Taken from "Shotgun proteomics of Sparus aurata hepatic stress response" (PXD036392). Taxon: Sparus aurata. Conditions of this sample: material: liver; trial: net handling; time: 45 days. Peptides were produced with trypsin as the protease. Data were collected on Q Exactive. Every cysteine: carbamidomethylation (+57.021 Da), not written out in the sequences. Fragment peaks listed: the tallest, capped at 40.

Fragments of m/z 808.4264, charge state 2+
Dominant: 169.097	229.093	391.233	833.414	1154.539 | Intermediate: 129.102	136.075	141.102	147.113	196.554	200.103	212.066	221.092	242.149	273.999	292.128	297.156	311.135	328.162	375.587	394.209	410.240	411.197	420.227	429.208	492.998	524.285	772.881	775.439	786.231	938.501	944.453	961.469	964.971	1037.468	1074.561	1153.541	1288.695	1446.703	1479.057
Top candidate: NNVTLLQGCIDQLK, high
Mods: only the fixed ones | Precursor error: -1.0 ppm | Share of listed intensity explained: 45% | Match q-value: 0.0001 | Protein match: Sorting nexin (SNX5, A0A671YVH5) | Position in protein: 384-397 | Organism: Sparus aurata | Precursor neutral mass: 1614.838 Da | Order taken from the database: G8-L13
Identified fragments: {"y1-H2O": 129.102, "y1": 147.113, "b2-NH3": 212.066, "b2": 229.093, "internal LQ": 242.149, "b3-NH3": 311.135, "b3": 328.162, "b4-H2O": 411.197, "b4": 429.208, "b5-H2O": 524.285, "y7": 833.414, "y8-NH3": 944.453, "y8": 961.469, "y9": 1074.561, "y11": 1288.695}